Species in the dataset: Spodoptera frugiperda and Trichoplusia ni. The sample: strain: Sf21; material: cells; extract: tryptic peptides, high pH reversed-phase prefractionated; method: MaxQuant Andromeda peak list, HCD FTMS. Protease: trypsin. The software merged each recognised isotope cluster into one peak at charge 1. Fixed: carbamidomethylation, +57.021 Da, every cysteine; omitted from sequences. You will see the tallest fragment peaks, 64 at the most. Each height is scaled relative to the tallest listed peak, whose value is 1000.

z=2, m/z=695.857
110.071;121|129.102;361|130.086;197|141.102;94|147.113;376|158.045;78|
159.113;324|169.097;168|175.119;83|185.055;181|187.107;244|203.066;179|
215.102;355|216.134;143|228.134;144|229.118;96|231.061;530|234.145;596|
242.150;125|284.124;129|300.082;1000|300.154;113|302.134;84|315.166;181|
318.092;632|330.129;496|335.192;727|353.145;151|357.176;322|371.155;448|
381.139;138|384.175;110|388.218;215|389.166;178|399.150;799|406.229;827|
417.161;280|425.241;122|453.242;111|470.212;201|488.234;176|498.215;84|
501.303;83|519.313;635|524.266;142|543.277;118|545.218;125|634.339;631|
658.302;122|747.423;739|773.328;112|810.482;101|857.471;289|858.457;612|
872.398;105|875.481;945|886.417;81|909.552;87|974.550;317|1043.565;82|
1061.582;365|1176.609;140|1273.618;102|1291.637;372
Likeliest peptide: VN[Deamidated]DSVQLDIATSK
How sure: almost certain
Formula: C58H99N15O24
Calculated monoisotopic mass: 1389.6987 Da
Backbone bonds with an ion: 12 of 12
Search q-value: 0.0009
Order not shown by the fragments: none
Identified fragments: {"129.102": "y1-H2O", "130.086": "y1-NH3", "147.113": "y1", "185.055": "int. DS-H2O", "187.107": "a2", "203.066": "int. DS", "215.102": "b2", "216.134": "y2-H2O", "228.134": "int. VQ", "229.118": "int. LD", "231.061": "int. N[Deamidated]D", "234.145": "y2", "242.150": "int. QL", "300.082": "int. N[Deamidated]DS-H2O", "300.154": "int. DIA", "302.134": "a3", "315.166": "int. SVQ", "318.092": "int. N[Deamidated]DS", "330.129": "b3", "335.192": "y3", "357.176": "int. QLD", "388.218": "y4-H2O", "389.166": "a4", "399.150": "b4-H2O", "406.229": "y4", "417.161": "b4", "498.215": "b5-H2O", "501.303": "y5-H2O", "519.313": "y5", "634.339": "y6", "747.423": "y7", "857.471": "y8-H2O", "858.457": "y8-NH3", "872.398": "b8", "875.481": "y8", "974.550": "y9", "1043.565": "y10-H2O", "1061.582": "y10", "1176.609": "y11", "1273.618": "y12-H2O", "1291.637": "y12"}